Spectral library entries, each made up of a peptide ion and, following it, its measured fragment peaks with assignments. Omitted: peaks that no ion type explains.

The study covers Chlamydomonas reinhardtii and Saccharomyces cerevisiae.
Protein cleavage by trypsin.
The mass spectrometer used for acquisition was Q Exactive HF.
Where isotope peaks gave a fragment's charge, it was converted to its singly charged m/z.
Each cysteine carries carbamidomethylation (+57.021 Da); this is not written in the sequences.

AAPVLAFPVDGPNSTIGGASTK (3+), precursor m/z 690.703
147.114,0.16[y1]  228.136,0.11[int. IGG]
240.136,0.14[b3]  248.162,0.14[y2]
310.212,0.50[int. PVL]  312.156,0.27[int. PVD]
335.195,0.17[y3]  339.206,0.15[b4]
344.197,0.22[int. FPV]  381.250,0.52[int. APVL]
452.289,0.25[b5]  463.256,0.14[y5]
520.274,1.00[y6]  523.323,0.36[b6]
528.318,0.42[int. PVLAF]  633.357,0.62[y7]
670.396,0.14[b7]  734.410,0.36[y8]
821.435,0.36[y9]  935.485,0.24[y10]
1032.536,0.28[y11]  1089.552,0.28[y12]
1186.573,0.12[y13-H2O]  1204.583,0.65[y13]
1382.701,0.18[y15-H2O]  1400.707,0.54[y15]
1547.791,0.17[y16]
Probability: 0.99